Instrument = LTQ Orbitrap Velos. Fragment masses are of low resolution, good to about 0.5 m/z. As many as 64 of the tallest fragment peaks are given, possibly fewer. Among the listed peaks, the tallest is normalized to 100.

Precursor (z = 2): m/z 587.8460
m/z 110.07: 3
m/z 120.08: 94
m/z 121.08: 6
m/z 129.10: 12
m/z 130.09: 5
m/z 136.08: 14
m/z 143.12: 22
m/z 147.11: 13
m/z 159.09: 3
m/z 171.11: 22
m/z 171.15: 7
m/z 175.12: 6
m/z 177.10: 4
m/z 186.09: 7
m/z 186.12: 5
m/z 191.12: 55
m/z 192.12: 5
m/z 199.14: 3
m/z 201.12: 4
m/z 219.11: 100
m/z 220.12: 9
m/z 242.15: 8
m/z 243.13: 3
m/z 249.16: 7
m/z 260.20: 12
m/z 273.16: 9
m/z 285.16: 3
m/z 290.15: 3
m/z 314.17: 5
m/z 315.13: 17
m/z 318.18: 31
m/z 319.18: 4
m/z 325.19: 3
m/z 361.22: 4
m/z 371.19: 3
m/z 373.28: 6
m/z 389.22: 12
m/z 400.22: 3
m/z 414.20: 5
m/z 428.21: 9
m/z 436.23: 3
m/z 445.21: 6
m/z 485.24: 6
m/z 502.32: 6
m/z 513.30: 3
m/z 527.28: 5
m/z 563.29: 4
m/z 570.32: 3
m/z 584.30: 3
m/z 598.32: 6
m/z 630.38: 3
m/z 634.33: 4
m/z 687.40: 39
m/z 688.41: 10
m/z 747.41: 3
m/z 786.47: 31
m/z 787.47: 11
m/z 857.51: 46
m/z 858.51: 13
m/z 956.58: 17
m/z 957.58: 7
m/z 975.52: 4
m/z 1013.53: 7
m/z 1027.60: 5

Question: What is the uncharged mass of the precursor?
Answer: It comes to 1173.677 Da, via (m/z − 1.00728) × 2.

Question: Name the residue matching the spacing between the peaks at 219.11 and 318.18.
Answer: The gap comes to 99.07. The residue that fits is valine (V), residue mass 99.07.

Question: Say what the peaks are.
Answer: 147.11 [y1 +K], 502.32 [y4 +ILE], 786.47 [y6 +KR], 857.51 [y7 +A], 956.58 [y8 +V], 1027.60 [y9 +A], 219.11 [b2 +M[Oxidation]A], 318.18 [b3 +V], 129.10 [y1-H2O], 485.24 [y4-NH3], 201.12 [b2-H2O], 120.08 [a1], 191.12 [a2], 290.15 [a3], 361.22 [a4], 389.22 [b4 or y3], 787.47 [y6 isotope], 858.51 [y7 isotope], 957.58 [y8 isotope]

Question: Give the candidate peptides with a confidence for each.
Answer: {"M[Oxidation]AVAKRILEK": "fairly high", "M[Oxidation]AVAKRIELK": "very low"}

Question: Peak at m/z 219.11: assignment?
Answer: You are looking at b2 at m/z 219.11, which corresponds to the first 2 residues (MA), charge 1+.

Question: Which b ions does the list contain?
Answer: b2 and b3.